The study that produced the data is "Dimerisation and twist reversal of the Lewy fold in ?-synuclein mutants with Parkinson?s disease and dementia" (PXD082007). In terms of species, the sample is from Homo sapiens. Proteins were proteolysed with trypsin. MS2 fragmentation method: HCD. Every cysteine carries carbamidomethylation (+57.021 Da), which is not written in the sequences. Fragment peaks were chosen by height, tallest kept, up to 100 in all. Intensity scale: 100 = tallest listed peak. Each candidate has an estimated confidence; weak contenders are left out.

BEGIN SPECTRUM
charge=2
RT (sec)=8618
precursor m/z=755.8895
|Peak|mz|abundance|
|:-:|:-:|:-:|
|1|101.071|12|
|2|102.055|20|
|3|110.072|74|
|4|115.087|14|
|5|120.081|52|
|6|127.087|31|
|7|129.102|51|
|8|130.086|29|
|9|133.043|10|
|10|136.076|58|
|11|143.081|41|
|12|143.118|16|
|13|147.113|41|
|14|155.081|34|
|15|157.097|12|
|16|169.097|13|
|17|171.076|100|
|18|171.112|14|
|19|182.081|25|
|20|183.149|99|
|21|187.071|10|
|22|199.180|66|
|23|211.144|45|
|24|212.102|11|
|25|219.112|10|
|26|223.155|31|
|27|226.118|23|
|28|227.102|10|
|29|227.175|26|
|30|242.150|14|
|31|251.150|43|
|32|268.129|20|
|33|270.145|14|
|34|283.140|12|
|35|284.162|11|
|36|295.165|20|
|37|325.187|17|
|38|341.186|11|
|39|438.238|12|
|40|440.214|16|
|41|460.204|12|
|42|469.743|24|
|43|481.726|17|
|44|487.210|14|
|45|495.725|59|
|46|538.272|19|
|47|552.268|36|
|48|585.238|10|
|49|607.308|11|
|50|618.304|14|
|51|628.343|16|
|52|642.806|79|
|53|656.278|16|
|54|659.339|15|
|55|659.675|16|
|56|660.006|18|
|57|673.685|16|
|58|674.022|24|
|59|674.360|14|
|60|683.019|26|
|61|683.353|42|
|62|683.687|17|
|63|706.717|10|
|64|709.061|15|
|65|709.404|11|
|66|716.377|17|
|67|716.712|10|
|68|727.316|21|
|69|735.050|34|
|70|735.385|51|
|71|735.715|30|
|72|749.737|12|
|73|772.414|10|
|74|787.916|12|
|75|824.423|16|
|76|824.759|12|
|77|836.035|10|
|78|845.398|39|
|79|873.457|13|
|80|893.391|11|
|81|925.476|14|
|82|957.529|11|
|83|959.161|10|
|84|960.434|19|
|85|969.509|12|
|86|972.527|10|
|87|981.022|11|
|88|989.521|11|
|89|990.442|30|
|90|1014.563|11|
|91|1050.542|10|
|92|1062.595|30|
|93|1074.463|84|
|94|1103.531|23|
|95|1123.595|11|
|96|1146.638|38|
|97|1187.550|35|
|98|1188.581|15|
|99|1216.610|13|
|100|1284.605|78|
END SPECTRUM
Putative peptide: LLPLNDCRYALY
Reliability: 0.99
Chemical formula: C69H107N17O19S | Precursor error: -0.4 ppm | Explained intensity: 23% | Bonds covered: 6 of 11 | Protein match: Cofilin-2 (CFL2, Q9Y281) | Location: 74-85 | Species: Homo sapiens | Neutral mass: 1509.764 Da | Order not shown by the fragments: N5-D6, C7-A10
Identified fragments:
133.043  imm. C(cam)
136.076  imm. Y
182.081  y1
199.180  a2
227.175  b2
295.165  y2
325.187  internal PLN
440.214  internal PLND
642.806  y10^2
845.398  y6
1074.463  y8
1187.550  y9
1216.610  b10
1284.605  y10